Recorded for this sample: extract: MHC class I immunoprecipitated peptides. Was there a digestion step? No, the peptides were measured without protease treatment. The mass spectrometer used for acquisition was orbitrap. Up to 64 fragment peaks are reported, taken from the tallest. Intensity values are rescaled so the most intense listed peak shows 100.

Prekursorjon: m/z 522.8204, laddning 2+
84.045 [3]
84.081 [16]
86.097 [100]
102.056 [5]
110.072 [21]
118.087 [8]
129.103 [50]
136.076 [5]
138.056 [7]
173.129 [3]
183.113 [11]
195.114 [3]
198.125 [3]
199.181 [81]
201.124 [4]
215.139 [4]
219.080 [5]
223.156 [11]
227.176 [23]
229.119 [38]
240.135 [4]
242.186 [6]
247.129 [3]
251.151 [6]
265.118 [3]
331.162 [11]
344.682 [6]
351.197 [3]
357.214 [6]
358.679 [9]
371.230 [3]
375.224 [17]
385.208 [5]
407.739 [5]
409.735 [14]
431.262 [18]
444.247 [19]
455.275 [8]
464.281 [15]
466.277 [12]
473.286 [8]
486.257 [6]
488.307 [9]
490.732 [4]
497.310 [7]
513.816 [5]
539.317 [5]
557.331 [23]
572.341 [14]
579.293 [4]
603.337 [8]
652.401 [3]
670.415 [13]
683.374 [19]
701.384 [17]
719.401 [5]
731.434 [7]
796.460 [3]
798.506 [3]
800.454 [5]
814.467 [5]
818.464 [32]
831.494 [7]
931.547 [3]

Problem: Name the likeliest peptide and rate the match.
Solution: LLSKDIKEV - 99%

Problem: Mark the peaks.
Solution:
immonium E-H2O	84.05
immonium K-NH3	84.08
immonium L/I	86.10
immonium E	102.06
y1	118.09
int LS-CO	173.13
int LS-H2O	183.11
a2	199.18
int LS	201.12
b2	227.18
y2-H2O	229.12
int IK	242.19
y2	247.13
int SKD	331.16
y3-H2O	357.21
int IKE	371.23
y3	375.22
y7^2+	409.74
int LSKD	444.25
b8-H2O^2+	455.28
b8^2+	464.28
y8^2+	466.28
int DIKE	486.26
y4	488.31
precursor-H2O^2+	513.82
b5-H2O	539.32
b5	557.33
y5	603.34
b6-H2O	652.40
b6	670.42
y6	731.43
b7	798.51
y7-H2O	800.45
y7	818.46
y8	931.55

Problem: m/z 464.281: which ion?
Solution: The m/z 464.281 peak is b8^2+, meaning the first 8 residues (LLSKDIKE), charge 2+.

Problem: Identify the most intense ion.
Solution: Peak at m/z 86.097, assigned immonium L/I: the immonium ion of leucine or isoleucine.

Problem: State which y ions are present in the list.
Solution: y1, y2, y3, y4, y5, y6, y7 and y8.